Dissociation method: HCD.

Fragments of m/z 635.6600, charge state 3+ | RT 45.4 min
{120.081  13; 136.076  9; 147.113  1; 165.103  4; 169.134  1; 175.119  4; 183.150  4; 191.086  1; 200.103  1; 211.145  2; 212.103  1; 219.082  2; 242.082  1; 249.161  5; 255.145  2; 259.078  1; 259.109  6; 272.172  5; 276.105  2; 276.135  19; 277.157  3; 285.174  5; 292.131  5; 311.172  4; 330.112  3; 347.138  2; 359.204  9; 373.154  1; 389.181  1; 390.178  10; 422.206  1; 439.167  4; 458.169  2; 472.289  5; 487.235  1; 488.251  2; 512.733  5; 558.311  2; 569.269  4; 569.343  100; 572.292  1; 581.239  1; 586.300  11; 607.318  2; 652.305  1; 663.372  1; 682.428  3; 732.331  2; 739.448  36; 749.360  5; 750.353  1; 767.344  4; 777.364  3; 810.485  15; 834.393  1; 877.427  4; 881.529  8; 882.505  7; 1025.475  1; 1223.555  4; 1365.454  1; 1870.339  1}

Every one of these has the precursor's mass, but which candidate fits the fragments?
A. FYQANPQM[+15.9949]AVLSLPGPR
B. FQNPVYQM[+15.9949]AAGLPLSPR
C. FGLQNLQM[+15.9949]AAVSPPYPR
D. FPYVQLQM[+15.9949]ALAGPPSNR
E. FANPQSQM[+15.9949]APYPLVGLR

Candidate B.

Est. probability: 99%
Annotated peaks: 175.12 = y1+, 272.17 = y2+, 359.20 = y3+, 472.29 = y4+, 569.34 = y5+, 285.17 = y5++, 682.43 = y6+, 739.45 = y7+, 810.49 = y8+, 881.53 = y9+, 276.14 = b2+, 390.18 = b3+, 487.24 = b4+, 586.30 = b5+, 749.36 = b6+, 877.43 = b7+, 1223.56 = b11+, 255.15 = y2-NH3+, 259.11 = b2-NH3+, 373.15 = b3-NH3+, 569.27 = b5-NH3+, 732.33 = b6-NH3+, 183.15 = int LP-CO, 191.09 = int M[+15.9949]A-CO, 200.10 = int AAG, 211.15 = int LP, 212.10 = int NP, 219.08 = int M[+15.9949]A, 292.13 = int YQ, 311.17 = int NPV, 347.14 = int QM[+15.9949]A, 439.17 = int YQM[+15.9949], 488.25 = int PVYQ, 120.08 = imm. F, 136.08 = imm. Y